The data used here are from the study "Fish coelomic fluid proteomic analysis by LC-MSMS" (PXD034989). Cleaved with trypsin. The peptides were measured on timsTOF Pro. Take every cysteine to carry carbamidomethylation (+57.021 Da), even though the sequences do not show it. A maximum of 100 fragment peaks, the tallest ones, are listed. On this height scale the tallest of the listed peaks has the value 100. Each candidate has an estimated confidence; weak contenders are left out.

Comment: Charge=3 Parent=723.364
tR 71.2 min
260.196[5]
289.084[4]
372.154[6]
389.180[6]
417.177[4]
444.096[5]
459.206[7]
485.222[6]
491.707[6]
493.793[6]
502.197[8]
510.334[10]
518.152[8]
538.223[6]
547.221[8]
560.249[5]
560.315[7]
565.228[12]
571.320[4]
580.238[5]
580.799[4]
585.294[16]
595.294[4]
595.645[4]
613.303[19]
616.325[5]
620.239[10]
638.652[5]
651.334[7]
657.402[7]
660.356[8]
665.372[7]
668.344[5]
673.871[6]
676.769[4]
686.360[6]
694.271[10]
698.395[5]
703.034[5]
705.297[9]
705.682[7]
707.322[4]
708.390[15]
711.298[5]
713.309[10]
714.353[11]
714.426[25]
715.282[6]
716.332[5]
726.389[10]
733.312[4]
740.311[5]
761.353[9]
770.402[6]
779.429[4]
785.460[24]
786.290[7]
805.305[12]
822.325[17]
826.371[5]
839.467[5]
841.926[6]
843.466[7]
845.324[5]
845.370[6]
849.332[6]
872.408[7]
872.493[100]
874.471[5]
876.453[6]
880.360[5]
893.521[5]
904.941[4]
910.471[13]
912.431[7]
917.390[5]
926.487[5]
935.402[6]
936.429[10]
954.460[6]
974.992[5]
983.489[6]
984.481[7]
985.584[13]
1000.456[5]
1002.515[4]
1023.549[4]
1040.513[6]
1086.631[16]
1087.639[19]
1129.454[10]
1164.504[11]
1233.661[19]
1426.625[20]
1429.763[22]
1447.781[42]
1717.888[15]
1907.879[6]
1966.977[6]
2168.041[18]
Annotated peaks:
872.493	y(8)
714.426	y(6)
785.460	y(7)
1233.661	y(11)
1087.639	y(10) 13C
822.325	b(7)
1086.631	y(10)
1717.888	y(15)
985.584	y(9)
565.228	b(5)
805.305	b(7)-NH3
694.271	b(6)
510.334	y(4)
547.221	b(5)-H2O
657.402	y(5)
665.372	y(12)-NH3(2+)
935.402	b(8)
983.489	y(17)(2+)
673.871	y(12)(2+)
389.180	int(QLM(ox))
260.196	y(2)
974.992	y(17)-NH3(2+)
917.390	b(8)-H2O
Rank 1: TTM(ox)TNEQLM(ox)TISAGFHLLK
Confidence: 99%
Mods: oxidation on M3 and oxidation on M9
Theoretical neutral mass: 2167.0653 Da
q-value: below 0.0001
From protein: Serum albumin 2 (EOD39_11471, A0A662YVA5)
Protein positions: 601-619
Measured neutral mass: 2167.070 Da
Order not fixed by the main ion series: M3-T4, H16-L17, L18-K19